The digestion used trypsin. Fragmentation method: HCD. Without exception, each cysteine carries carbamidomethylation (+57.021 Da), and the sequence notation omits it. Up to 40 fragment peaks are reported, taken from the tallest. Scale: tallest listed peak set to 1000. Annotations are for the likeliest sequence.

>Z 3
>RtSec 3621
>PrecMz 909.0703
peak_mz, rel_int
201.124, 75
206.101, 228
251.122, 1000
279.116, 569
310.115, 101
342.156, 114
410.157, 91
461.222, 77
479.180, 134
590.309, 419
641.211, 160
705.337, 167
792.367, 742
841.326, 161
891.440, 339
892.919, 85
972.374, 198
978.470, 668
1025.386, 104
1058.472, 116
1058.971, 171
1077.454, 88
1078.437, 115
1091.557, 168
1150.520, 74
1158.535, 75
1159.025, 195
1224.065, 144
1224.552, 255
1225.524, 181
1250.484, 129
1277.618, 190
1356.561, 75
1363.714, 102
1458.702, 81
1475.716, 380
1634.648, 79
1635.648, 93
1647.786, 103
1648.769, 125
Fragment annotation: a2 251.12, y7 792.37, y9 978.47, b2 279.12, y5 590.31, y14 1475.72, y8 891.44, y12 1277.62, y20++ isotope 1058.97, y10 1091.56, y6 705.34, b4-H2O 479.18, b11 1250.48, y20++ 1058.47, b9 1078.44, y16 1647.79, internal-HGD 310.12, b15 isotope 1635.65, b3 410.16, y17++ 892.92, y14-NH3 1458.70, b15 1634.65, internal-SI 201.12, y22++ 1158.54
What it could be:
1) MFMSISDEHGDPTGELSVSDNGLMR (0.99)
Chemical formula: C112H177N31O42S3 | Mass error: +2.2 ppm | Share of listed intensity explained: 73% | Backbone bonds with an ion: 13 of 24 | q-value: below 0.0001 | Precursor neutral mass: 2724.189 Da